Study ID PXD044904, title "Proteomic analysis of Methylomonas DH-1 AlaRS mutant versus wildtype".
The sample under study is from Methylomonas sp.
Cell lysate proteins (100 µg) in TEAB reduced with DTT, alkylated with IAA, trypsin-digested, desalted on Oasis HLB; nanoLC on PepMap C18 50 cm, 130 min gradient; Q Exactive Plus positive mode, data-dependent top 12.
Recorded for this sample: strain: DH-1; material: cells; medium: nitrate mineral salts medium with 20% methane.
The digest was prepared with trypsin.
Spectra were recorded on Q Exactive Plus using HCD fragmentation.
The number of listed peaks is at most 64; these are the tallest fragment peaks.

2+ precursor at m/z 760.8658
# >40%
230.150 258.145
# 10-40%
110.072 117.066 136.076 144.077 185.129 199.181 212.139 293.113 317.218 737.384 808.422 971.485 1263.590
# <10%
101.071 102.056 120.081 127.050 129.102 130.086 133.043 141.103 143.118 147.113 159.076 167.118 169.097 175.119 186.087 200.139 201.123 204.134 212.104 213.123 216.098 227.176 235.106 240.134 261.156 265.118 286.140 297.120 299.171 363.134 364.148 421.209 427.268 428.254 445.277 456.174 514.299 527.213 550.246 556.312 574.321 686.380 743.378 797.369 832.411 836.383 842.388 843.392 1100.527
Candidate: [Carbamidomethyl]-SIYEYAYEQGLK
Probability correct: 65%
Lower-ranked matches: anything else 35%
Neutral mass: 1519.717 Da
Fragment assignments: 101.07 (immonium Q); 102.06 (immonium E); 117.07 (a1); 129.10 (y1-H2O); 130.09 (y1-NH3); 136.08 (immonium Y); 147.11 (y1); 186.09 (internal QG); 230.15 (a2); 235.11 (internal YA); 240.13 (b2-H2O); 258.15 (b2); 265.12 (internal YE-CO); 293.11 (internal YE); 299.17 (internal QGL); 317.22 (y3); 364.15 (internal EYA); 421.21 (b3); 427.27 (y4-H2O); 428.25 (y4-NH3); 445.28 (y4); 456.17 (internal YEY); 527.21 (internal YEYA); 550.25 (b4); 556.31 (y5-H2O); 574.32 (y5); 737.38 (y6); 808.42 (y7); 971.49 (y8); 1100.53 (y9); 1263.59 (y10)